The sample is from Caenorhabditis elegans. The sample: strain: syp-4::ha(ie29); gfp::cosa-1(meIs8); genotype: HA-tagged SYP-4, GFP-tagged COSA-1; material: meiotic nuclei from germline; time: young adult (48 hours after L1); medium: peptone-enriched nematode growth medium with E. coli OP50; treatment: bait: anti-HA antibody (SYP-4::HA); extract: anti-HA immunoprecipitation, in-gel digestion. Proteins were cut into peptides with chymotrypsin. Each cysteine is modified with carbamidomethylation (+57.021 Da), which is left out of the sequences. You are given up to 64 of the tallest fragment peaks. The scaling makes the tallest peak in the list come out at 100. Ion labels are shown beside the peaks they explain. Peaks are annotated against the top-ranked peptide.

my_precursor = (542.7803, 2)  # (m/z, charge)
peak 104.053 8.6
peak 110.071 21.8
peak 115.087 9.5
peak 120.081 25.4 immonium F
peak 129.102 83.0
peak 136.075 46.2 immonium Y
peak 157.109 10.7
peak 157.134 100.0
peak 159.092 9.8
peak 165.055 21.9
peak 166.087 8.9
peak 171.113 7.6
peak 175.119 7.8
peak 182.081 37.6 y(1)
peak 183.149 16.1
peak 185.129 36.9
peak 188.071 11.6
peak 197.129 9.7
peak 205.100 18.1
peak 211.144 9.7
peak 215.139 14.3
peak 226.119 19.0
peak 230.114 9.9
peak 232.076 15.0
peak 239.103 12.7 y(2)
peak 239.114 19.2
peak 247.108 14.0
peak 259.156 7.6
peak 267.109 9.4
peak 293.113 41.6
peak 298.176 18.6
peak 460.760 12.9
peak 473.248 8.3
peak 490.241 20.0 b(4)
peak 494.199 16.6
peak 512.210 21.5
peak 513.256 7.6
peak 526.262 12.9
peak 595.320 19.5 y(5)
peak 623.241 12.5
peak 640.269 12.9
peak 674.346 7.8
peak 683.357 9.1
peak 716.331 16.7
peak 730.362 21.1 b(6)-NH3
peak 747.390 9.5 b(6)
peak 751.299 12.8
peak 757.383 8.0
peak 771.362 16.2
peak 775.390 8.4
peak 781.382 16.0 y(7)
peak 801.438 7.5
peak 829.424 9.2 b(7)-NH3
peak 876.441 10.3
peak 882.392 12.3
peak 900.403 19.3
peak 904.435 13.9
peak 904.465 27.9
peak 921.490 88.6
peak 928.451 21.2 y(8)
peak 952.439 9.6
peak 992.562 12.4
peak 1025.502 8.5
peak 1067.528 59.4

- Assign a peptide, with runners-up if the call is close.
  RFGETRVGY [confident, 99%]

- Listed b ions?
  b4 and b6.

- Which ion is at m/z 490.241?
  m/z 490.241 represents b(4), namely the first 4 residues (RFGE), charge 1+.

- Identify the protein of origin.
  Dolichyl-diphosphooligosaccharide--protein glycosyltransferase subunit stt-3 (stt-3, P46975), residues 667 to 675.